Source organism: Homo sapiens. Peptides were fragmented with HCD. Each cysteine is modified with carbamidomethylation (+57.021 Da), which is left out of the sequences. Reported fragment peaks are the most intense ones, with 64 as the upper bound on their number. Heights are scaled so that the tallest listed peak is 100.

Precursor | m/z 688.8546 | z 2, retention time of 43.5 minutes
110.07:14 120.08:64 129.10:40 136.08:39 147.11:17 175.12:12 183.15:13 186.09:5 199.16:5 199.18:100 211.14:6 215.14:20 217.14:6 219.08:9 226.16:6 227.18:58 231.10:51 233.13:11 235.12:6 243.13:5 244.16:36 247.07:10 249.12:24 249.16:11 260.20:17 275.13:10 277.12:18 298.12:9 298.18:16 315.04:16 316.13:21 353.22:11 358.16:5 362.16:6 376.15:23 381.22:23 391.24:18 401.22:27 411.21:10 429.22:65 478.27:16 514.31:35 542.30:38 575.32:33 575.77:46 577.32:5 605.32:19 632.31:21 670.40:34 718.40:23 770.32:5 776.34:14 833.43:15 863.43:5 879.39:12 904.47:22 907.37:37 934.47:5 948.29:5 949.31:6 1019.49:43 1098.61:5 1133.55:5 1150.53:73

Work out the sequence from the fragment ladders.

Taking the precursor at m/z 688.8546 with its charge of 2+, we get a neutral mass of 1375.695 Da.

Series: y; read from: C-terminus; start: water plus a proton (19.018):
y1 147.11: +128.09 = K
y2 244.16: +97.05 = P
y3 381.22: +137.06 = H
y5 605.32: +224.10 = a gap that could be H + S
y6 718.40: +113.08 = L/I
y7 833.43: +115.03 = D
y8 904.47: +71.04 = A
y9 1019.49: +115.02 = D
y10 1150.53: +131.04 = M
From the last y ion up to MH+: 226.17 = perhaps L/I + L/I

b ions, from the N-terminus, starting at a proton (1.007):
b2 227.18: +226.17 = perhaps L/I + L/I
b ion 1133.55: +906.37 = an unassigned stretch
From the end of the b ladder to the whole peptide (MH+, less water): 225.14 = a gap that could be K + P

Sequence with mass gaps: [gap 226.17]MDADL[gap 224.10]HPK. L = Leu or Ile.

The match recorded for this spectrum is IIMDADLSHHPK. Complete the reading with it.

Gap 226.17 -> II (226.168)
Gap 224.10 -> SH (224.091)
Calculated mass 1375.692 Da; observed 1375.695 Da.

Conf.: very strong
Fragment ions:
110.07 → immonium H
129.10 → y1-18
147.11 → y1
199.18 → a2
226.16 → y2-18
227.18 → b2
244.16 → y2
362.16 → internal-SHH
381.22 → y3
575.77 → y10^2
605.32 → y5
632.31 → y11^2
718.40 → y6
833.43 → y7
904.47 → y8
1019.49 → y9
1133.55 → b10
1150.53 → y10